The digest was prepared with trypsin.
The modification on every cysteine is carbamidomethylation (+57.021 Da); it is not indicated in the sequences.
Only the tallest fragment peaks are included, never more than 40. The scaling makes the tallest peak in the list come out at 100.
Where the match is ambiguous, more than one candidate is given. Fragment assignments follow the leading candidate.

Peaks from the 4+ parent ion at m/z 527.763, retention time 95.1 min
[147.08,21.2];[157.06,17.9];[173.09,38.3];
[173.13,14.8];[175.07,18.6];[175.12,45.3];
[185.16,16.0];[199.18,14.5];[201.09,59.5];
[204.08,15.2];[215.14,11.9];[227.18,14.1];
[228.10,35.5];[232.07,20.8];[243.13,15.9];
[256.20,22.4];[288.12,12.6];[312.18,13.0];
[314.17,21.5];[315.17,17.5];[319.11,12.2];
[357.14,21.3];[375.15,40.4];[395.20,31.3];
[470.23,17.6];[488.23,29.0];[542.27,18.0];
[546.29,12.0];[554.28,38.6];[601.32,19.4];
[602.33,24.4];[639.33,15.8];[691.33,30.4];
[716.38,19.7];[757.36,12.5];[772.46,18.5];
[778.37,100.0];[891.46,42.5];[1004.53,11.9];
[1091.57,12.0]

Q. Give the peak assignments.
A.
  175.12 y1
  312.18 y2
  554.28 y4
  691.33 y5
  778.37 y6
  891.46 y7
  1004.53 y8
  1091.57 y9
  546.29 y9^2
  175.07 b2
  375.15 b4
  488.23 b5
  601.32 b6
  157.06 b2-18
  228.10 b3-18
  357.14 b4-18
  470.23 b5-18
  147.08 a2
  173.09 int(AE-28)
  199.18 int(IL-28)
  201.09 int(AE)
  204.08 int(AC-28)
  215.14 int(EI-28)
  227.18 int(IL)
  232.07 int(AC)
  243.13 int(EI)
  288.12 int(SAE)
  314.17 int(AEI)
  315.17 int(NSL)

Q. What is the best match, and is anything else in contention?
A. {"SSAEILACANSLISHNQHR": "secure"}